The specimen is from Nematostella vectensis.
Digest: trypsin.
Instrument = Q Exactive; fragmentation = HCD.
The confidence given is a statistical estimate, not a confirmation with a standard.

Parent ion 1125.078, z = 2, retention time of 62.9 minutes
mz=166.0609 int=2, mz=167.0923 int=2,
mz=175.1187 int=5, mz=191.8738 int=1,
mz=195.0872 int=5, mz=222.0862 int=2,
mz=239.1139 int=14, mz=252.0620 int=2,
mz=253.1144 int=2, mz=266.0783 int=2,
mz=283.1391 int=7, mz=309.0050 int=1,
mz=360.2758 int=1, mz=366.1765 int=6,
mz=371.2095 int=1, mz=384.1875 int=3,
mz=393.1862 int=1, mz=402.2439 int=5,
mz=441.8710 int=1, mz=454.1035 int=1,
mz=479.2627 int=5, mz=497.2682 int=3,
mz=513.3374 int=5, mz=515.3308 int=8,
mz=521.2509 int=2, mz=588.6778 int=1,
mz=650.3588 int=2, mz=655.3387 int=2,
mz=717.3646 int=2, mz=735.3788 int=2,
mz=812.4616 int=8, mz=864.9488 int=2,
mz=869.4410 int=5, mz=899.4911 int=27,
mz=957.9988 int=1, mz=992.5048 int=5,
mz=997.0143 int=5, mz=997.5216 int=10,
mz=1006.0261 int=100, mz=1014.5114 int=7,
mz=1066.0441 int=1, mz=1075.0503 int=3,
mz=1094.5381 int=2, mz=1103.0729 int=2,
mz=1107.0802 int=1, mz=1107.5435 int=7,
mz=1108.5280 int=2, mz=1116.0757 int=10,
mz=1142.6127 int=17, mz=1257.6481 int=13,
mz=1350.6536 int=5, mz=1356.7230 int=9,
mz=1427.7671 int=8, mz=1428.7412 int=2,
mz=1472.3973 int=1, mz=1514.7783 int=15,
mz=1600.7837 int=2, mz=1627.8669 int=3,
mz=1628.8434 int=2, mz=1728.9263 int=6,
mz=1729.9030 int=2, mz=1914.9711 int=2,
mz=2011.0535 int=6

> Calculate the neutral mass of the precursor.
2248.141 Da, where the mass equals 2 times (m/z − 1.00728).

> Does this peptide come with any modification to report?
None.

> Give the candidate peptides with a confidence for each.
1. THPGQTISAVDKDSPAEIGGLR | almost certain

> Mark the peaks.
- 175.1187: y1
- 239.1139: b2
- 283.1391: int. PGQ
- 384.1875: int. PGQT
- 393.1862: b4
- 402.2439: y4
- 497.2682: int. PGQTI
- 515.3308: y5
- 521.2509: b5
- 717.3646: b7-H2O
- 735.3788: b7
- 812.4616: y8
- 864.9488: y17²⁺
- 899.4911: y9
- 992.5048: b10
- 997.0143: y20-H2O²⁺
- 997.5216: y20-NH3²⁺
- 1006.0261: y20²⁺
- 1014.5114: y10
- 1066.0441: y21-NH3²⁺
- 1107.5435: b11
- 1116.0757: p-H2O²⁺
- 1142.6127: y11
- 1257.6481: y12
- 1350.6536: b13
- 1356.7230: y13
- 1427.7671: y14
- 1514.7783: y15
- 1627.8669: y16
- 1728.9263: y17
- 2011.0535: y20

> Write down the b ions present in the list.
b2, b4, b5, b7, b10, b11 and b13.

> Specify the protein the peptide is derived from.
PDZ domain-containing protein (NEMVEDRAFT_v1g29735, A7S1S4), residues 17 to 38.